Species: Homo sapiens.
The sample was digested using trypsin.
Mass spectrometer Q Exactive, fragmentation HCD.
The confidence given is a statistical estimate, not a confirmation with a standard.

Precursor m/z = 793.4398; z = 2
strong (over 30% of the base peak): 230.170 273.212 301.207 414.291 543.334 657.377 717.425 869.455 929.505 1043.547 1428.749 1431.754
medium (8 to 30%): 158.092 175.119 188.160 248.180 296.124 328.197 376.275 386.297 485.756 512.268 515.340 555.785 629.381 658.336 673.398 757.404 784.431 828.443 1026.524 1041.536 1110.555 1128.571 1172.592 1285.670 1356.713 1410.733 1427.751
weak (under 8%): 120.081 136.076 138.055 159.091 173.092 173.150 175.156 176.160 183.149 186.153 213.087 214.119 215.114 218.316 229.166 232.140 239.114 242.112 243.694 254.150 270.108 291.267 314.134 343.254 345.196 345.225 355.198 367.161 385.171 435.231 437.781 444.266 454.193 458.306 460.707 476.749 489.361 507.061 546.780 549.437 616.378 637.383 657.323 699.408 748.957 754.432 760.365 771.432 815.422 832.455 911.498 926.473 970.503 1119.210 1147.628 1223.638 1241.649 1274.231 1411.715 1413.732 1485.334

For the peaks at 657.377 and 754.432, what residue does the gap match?
The spacing comes out at 97.055. That corresponds to proline (P), residue mass 97.053.

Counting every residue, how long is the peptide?
Its length is 13 residues.

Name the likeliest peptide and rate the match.
(tmt)-ALENPDTASLLGR
Confidence: high

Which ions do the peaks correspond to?
175.119 [y1], 232.140 [y2], 345.225 [y3], 458.306 [y4], 616.378 [y6], 717.425 [y7], 832.455 [y8], 929.505 [y9], 1043.547 [y10], 1172.592 [y11], 1285.670 [y12], 301.207 [b1], 414.291 [b2], 543.334 [b3], 657.377 [b4], 754.432 [b5], 869.455 [b6], 970.503 [b7], 1041.536 [b8], 1128.571 [b9], 1241.649 [b10], 158.092 [y1-NH3], 215.114 [y2-NH3], 328.197 [y3-NH3], 699.408 [y7-H2O], 815.422 [y8-NH3], 911.498 [y9-H2O], 1026.524 [y10-NH3], 1110.555 [b9-H2O], 1223.638 [b10-H2O], 273.212 [a1], 386.297 [a2], 515.340 [a3], 629.381 [a4], 784.431 [parent-H2O^2], 173.092 [int. TA], 213.087 [int. PD], 296.124 [int. PDT-H2O], 314.134 [int. PDT], 385.171 [int. PDTA], 230.170 [intact tag]

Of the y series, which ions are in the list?
y1, y2, y3, y4, y6, y7, y8, y9, y10, y11 and y12.

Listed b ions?
b1, b2, b3, b4, b5, b6, b7, b8, b9 and b10.

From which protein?
Tyrosine-protein phosphatase non-receptor type 23 (PTPN23, Q9H3S7), residues 220 to 232.

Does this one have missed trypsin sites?
Zero.